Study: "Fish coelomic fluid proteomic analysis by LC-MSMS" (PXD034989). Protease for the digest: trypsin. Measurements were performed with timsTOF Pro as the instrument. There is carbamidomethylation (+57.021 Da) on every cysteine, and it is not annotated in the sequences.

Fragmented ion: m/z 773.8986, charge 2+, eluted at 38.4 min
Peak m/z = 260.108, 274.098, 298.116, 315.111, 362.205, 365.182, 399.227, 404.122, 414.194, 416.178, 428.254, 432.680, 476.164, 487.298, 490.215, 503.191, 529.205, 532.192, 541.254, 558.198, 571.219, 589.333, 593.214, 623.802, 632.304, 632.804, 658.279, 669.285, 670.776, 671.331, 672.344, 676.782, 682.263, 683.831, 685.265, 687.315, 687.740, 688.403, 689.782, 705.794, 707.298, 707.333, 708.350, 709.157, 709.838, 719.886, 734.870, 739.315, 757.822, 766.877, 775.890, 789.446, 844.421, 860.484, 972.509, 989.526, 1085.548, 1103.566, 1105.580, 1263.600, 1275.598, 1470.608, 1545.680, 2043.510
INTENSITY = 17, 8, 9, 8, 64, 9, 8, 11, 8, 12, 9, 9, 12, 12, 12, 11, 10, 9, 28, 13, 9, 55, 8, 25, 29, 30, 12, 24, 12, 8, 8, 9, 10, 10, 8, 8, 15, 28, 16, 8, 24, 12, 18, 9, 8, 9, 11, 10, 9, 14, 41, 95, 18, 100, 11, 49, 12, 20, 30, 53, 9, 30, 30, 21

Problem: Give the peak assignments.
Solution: y4 (362.21), y6 (589.33), y7 (688.40), y8 (789.45), y9 (860.48), y10 (989.53), y11 (1103.57), y12 (1263.60), y12++ (632.30), b6 (687.32), y10-NH3 (972.51), y11-H2O (1085.55), y14-H2O++ (708.35), int VC (260.11), int CNE (404.12), int NEAT (416.18), int TVQV (428.25), int VCNE (503.19), y12++ isotope (632.80)

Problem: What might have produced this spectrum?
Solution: LAVCNEATVQVSGAK (very strong)

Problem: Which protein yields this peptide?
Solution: Si:ch1073-126c3.2 (si:ch1073-126c3.2, A0A8C9YB27, Sander lucioperca), residues 150 to 164.

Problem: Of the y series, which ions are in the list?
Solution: y4, y6, y7, y8, y9, y10, y11 and y12.